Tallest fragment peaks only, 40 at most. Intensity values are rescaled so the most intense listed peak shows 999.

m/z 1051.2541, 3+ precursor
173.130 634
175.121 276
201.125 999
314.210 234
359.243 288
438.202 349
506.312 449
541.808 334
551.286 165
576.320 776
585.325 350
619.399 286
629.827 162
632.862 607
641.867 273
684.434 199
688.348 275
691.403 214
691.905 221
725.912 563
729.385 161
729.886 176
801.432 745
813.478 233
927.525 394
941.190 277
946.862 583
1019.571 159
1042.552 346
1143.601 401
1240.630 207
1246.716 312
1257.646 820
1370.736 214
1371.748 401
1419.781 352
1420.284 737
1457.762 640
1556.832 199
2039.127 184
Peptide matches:
- SLLPPQDLHLPLASLVSINTDNGHLFALR 0.99
Molecular formula: C143H231N39O41
Mass error: +6.8 ppm
Bonds covered: 15 of 28
Source protein: Protocadherin beta-11 (PCDHB11, Q9Y5F2)
Residues: 489-517
Observed mass: 3150.740 Da
Fragment annotation: 201.13: b2+; 1257.65: y11+; 1420.28: y26++ M+1; 1457.76: y13+; 173.13: a2+; 506.31: y4+; 1143.60: y10+; 927.53: y8+; 1419.78: y26++; 438.20: int(PPQD); 1042.55: y9+; 359.24: y3+; 619.40: y5+; 175.12: y1+; 688.35: int(PPQDLH); 314.21: b3+; 813.48: y7+; 1370.74: y12+; 1556.83: y14+; 729.89: y13++ M+1; 551.29: int(PPQDL); 729.39: y13++; 1019.57: y19++

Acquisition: The sample under study is from Homo sapiens. Peptides were fragmented with HCD.